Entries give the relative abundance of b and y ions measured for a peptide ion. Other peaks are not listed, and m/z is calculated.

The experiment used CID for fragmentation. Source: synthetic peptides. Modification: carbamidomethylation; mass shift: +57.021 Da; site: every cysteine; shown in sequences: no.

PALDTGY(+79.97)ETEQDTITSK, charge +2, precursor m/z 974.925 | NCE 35
• 282.181 — 0.05 [b3];
• 335.193 — 0.30 [y3];
• 397.208 — 0.45 [b4];
• 448.277 — 0.12 [y4];
• 461.230 — 0.17 [y8++];
• 498.256 — 0.13 [b5];
• 511.754 — 0.11 [y9++];
• 549.324 — 0.24 [y5];
• 555.277 — 0.06 [b6];
• 576.275 — 0.45 [y10++];
• 664.351 — 0.43 [y6];
• 697.790 — 0.18 [y11++];
• 726.301 — 0.10 [y12++];
• 776.824 — 0.10 [y13++];
• 792.410 — 0.65 [y7];
• 798.307 — 0.39 [b7];
• 834.338 — 0.10 [y14++];
• 921.452 — 0.95 [y8];
• 926.398 — 0.24 [y16++];
• 927.350 — 0.48 [b8];
• 1022.500 — 0.48 [y9];
• 1028.397 — 0.14 [b9];
• 1151.543 — 0.84 [y10];
• 1157.440 — 0.38 [b10];
• 1285.498 — 0.35 [b11];
• 1394.572 — 0.38 [y11];
• 1400.525 — 0.47 [b12];
• 1451.594 — 0.95 [y12];
• 1501.573 — 0.14 [b13];
• 1552.641 — 1.00 [y13];
• 1614.657 — 0.24 [b14];
• 1667.668 — 0.20 [y14];
• 1715.705 — 0.08 [b15];
• 1780.752 — 0.14 [y15];
• 1802.737 — 0.06 [b16]

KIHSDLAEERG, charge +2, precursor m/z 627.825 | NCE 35
• 232.140 — 0.03 [y2];
• 242.186 — 0.01 [b2];
• 361.183 — 0.19 [y3];
• 379.245 — 0.05 [b3];
• 438.707 — 0.01 [y8++];
• 447.738 — 0.03 [b8++];
• 466.277 — 0.01 [b4];
• 490.226 — 0.08 [y4];
• 507.236 — 1.00 [y9++];
• 512.259 — 0.04 [b9++];
• 561.263 — 0.13 [y5];
• 563.778 — 0.29 [y10++];
• 581.304 — 0.17 [b5];
• 590.309 — 0.29 [b10++];
• 674.347 — 0.14 [y6];
• 694.388 — 0.01 [b6];
• 765.425 — 0.03 [b7];
• 789.374 — 0.08 [y7];
• 876.406 — 0.27 [y8];
• 894.468 — 0.08 [b8];
• 1013.465 — 0.17 [y9];
• 1023.511 — 0.04 [b9];
• 1126.549 — 0.04 [y10]

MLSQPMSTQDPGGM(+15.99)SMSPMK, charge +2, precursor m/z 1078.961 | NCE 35
• 375.206 — 0.05 [y3];
• 460.222 — 0.03 [b4];
• 462.238 — 0.06 [y4];
• 557.275 — 0.02 [b5];
• 593.279 — 0.01 [y5];
• 680.311 — 0.05 [y6];
• 688.316 — 0.04 [b6];
• 735.307 — 0.02 [y14++];
• 775.348 — 0.03 [b7];
• 827.346 — 0.02 [y7];
• 849.354 — 0.54 [y16++];
• 876.395 — 0.05 [b8];
• 884.367 — 0.03 [y8];
• 913.383 — 0.15 [y17++];
• 941.389 — 0.03 [y9];
• 956.899 — 0.14 [y18++];
• 1004.454 — 0.08 [b9];
• 1038.442 — 1.00 [y10];
• 1119.481 — 0.40 [b10];
• 1153.469 — 0.19 [y11];
• 1281.527 — 0.10 [y12];
• 1382.575 — 0.14 [y13];
• 1469.607 — 0.17 [y14];
• 1477.612 — 0.04 [b14];
• 1564.644 — 0.01 [b15];
• 1600.647 — 0.03 [y15];
• 1695.685 — 0.05 [b16];
• 1697.700 — 0.40 [y16];
• 1782.717 — 0.05 [b17]

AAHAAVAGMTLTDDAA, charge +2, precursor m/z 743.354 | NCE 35
• 276.119 — 0.02 [y3];
• 280.140 — 0.01 [b3];
• 351.178 — 0.03 [b4];
• 391.146 — 0.02 [y4];
• 422.215 — 0.08 [b5];
• 441.219 — 0.02 [b10++];
• 492.194 — 0.13 [y5];
• 497.761 — 0.03 [b11++];
• 521.283 — 0.24 [b6];
• 548.284 — 0.08 [b12++];
• 592.320 — 0.22 [b7];
• 605.278 — 0.20 [y6];
• 649.342 — 0.38 [b8];
• 663.311 — 0.52 [b14++];
• 672.317 — 0.11 [y14++];
• 698.830 — 1.00 [b15++];
• 706.325 — 0.21 [y7];
• 707.835 — 0.22 [y15++];
• 780.382 — 0.30 [b9];
• 837.366 — 0.04 [y8];
• 881.430 — 0.17 [b10];
• 894.387 — 0.10 [y9];
• 965.424 — 0.20 [y10];
• 994.514 — 0.14 [b11];
• 1064.493 — 0.06 [y11];
• 1095.562 — 0.15 [b12];
• 1135.530 — 0.02 [y12];
• 1210.589 — 0.07 [b13];
• 1325.615 — 0.03 [b14]

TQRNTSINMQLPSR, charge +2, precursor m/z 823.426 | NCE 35
• 359.204 — 0.11 [y3];
• 386.215 — 0.04 [b3];
• 458.236 — 0.01 [b8++];
• 472.288 — 0.06 [y4];
• 500.258 — 0.02 [b4];
• 523.277 — 0.01 [y9++];
• 573.800 — 0.02 [y10++];
• 600.346 — 0.04 [y5];
• 601.305 — 0.03 [b5];
• 644.327 — 0.02 [b11++];
• 688.337 — 0.02 [b6];
• 692.854 — 0.02 [b12++];
• 708.872 — 0.07 [y12++];
• 731.387 — 0.07 [y6];
• 736.370 — 0.01 [b13++];
• 772.902 — 0.03 [y13++];
• 801.421 — 1.00 [b7];
• 845.430 — 0.11 [y7];
• 915.464 — 0.05 [b8];
• 958.514 — 0.05 [y8];
• 1045.546 — 0.11 [y9];
• 1046.505 — 0.07 [b9];
• 1146.594 — 0.11 [y10];
• 1174.563 — 0.08 [b10];
• 1260.636 — 0.20 [y11];
• 1287.647 — 0.19 [b11];
• 1471.732 — 0.03 [b13]

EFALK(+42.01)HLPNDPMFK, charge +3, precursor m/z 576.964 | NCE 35
• 261.641 — 0.01 [y4++];
• 277.118 — 0.02 [b2];
• 425.222 — 0.17 [y3];
• 441.248 — 0.01 [b7++];
• 461.239 — 0.43 [b4];
• 481.244 — 0.04 [y8++];
• 522.274 — 0.20 [y4];
• 546.795 — 0.02 [b9++];
• 549.774 — 0.61 [y9++];
• 604.309 — 0.07 [b10++];
• 634.826 — 1.00 [y10++];
• 637.301 — 0.04 [y5];
• 691.368 — 0.76 [y11++];
• 718.356 — 0.01 [b12++];
• 726.887 — 0.19 [y12++];
• 751.344 — 0.06 [y6];
• 800.421 — 0.01 [y13++];
• 848.397 — 0.10 [y7]

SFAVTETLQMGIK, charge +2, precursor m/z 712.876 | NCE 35
• 235.108 — 0.13 [b2];
• 260.197 — 0.03 [y2];
• 306.145 — 0.28 [b3];
• 317.218 — 0.13 [y3];
• 405.213 — 0.20 [b4];
• 448.259 — 0.28 [y4];
• 506.261 — 0.09 [b5];
• 510.773 — 0.03 [y9++];
• 560.308 — 0.03 [y10++];
• 576.317 — 0.37 [y5];
• 595.826 — 0.12 [y11++];
• 635.304 — 0.10 [b6];
• 669.360 — 0.02 [y12++];
• 689.401 — 0.24 [y6];
• 736.351 — 0.06 [b7];
• 790.449 — 0.41 [y7];
• 849.435 — 0.11 [b8];
• 919.492 — 0.36 [y8];
• 977.494 — 0.12 [b9];
• 1020.539 — 1.00 [y9];
• 1108.534 — 0.12 [b10];
• 1119.608 — 0.19 [y10];
• 1165.556 — 0.06 [b11];
• 1190.645 — 0.14 [y11];
• 1278.640 — 0.18 [b12]

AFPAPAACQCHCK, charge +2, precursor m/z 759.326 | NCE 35
• 316.166 — 0.02 [b3];
• 387.203 — 0.03 [b4];
• 484.255 — 0.01 [b5];
• 566.228 — 0.30 [y9++];
• 604.233 — 0.02 [y4];
• 626.330 — 0.01 [b7];
• 650.273 — 1.00 [y11++];
• 686.273 — 0.01 [b12++];
• 723.807 — 0.05 [y12++];
• 732.292 — 0.02 [y5];
• 892.322 — 0.03 [y6];
• 963.359 — 0.02 [y7];
• 1131.449 — 0.19 [y9];
• 1202.486 — 0.02 [y10];
• 1299.539 — 0.02 [y11];
• 1371.539 — 0.01 [b12]

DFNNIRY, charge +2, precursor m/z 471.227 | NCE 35
• 182.081 — 0.31 [y1];
• 263.103 — 0.35 [b2];
• 338.182 — 0.52 [y2];
• 340.180 — 0.06 [y5++];
• 377.146 — 0.07 [b3];
• 380.690 — 0.17 [b6++];
• 413.714 — 0.11 [y6++];
• 451.266 — 0.24 [y3];
• 491.188 — 0.12 [b4];
• 565.309 — 0.31 [y4];
• 604.273 — 0.24 [b5];
• 679.352 — 1.00 [y5];
• 760.374 — 0.43 [b6]